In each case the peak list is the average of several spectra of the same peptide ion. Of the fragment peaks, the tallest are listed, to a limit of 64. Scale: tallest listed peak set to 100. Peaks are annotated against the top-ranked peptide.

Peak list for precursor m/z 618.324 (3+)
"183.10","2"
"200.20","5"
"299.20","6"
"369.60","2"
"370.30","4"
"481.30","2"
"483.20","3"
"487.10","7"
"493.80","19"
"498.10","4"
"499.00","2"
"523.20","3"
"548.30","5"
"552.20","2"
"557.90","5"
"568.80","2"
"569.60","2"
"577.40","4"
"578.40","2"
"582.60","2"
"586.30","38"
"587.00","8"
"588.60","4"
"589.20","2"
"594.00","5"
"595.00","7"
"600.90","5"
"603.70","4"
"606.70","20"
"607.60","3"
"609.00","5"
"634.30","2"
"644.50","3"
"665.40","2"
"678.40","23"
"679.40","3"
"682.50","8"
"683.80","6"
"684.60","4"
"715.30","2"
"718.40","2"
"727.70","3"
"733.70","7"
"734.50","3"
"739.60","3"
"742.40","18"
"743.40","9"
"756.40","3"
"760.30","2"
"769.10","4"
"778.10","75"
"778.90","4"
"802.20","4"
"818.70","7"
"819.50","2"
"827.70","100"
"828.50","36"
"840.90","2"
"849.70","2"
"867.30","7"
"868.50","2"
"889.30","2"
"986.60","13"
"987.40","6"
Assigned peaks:
183.10  b2-NH3
200.20  b2
299.20  b3
370.30  b4
493.80  y9++
557.90  y10++
586.30  y5
665.40  b7-NH3
678.40  y13++
682.50  b7
715.30  y6
739.60  b8
742.40  y14++
778.10  y15++
827.70  y16++
986.60  y9
987.40  y9 iso1
Rank 1: AQVAQIAGKPSSEVSMIH
Probability: 99%
PTMs: none
Formula: C79H133N23O26S
Monoisotopic mass: 1851.9513 Da
Explained intensity: 60%
Bonds covered: 9 of 17
Source protein: Osmotically-inducible putative lipoprotein OsmE (osmE, P0ADB1)
Order not fixed by the main ion series: A1-Q2, I6-A7, P10-S12, V14-H18

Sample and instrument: The analysed material came from Escherichia coli. Frag. method: CID. Fragment m/z values are accurate only to about 0.5.